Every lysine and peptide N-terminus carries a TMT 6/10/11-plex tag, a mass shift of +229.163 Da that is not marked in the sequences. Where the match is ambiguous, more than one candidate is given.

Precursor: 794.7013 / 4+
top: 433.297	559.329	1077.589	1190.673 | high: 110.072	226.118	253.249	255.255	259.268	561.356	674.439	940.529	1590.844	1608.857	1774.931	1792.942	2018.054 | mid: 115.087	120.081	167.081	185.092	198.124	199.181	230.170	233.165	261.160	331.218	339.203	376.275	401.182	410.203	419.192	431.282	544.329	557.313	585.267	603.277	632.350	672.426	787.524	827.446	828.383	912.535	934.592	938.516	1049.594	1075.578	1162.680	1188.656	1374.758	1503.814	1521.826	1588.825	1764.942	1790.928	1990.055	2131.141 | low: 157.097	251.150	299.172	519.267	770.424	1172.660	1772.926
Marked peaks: 1077.589 -> b(8) | 1190.673 -> b(9) | 433.297 -> y(2) | 559.329 -> b(3) | 561.356 -> y(3) | 226.118 -> int(PQ) | 674.439 -> y(4) | 110.072 -> imm(H) | 940.529 -> b(7) | 230.170 -> whole tag | 827.446 -> b(6) | 120.081 -> imm(F) | 376.275 -> y(1) | 787.524 -> y(5) | 934.592 -> y(6) | 339.203 -> int(PQL) | 544.329 -> y(3)-NH3 | 233.165 -> int(IF-CO) | 1049.594 -> a(8) | 1162.680 -> a(9) | 1374.758 -> b(11) | 912.535 -> a(7) | 185.092 -> int(PS) | 261.160 -> int(IF) | 632.350 -> int(PNGLHL) | 410.203 -> int(PSPQ) | 1588.825 -> b(13)-H2O | 198.124 -> int(PQ-CO) | 1790.928 -> b(15) | 167.081 -> int(S[-18.0106]P) | 331.218 -> b(1) | 770.424 -> b(5) | 157.097 -> int(PS-CO) | 1772.926 -> b(15)-H2O | 251.150 -> int(LH) | 519.267 -> int(PNGLH) | 1172.660 -> b(9)-H2O | 299.172 -> int(IQG)
Likeliest peptide: TIDPNGLHLPSYS[-18.0106]PSPQLIFIIQGK - 60% / TIDPNGLHLPSYSPS[-18.0106]PQLIFIIQGK - 20% / TIDPNGLHLPS[-18.0106]YSPSPQLIFIIQGK - 10% / none of these - 10%

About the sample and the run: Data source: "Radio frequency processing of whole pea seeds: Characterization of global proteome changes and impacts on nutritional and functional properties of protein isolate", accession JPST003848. Sample: Lathyrus oleraceus subsp. oleraceus. Yellow pea seeds were treated with radio frequency processing and the protein isolate was analysed by TMT-labelled global proteomics. Runs are fractions of two TMT plexes; the mixed conditions are labelled within each run. Sample details: material: seed protein isolate. The digestion used trypsin. MS used: Q Exactive.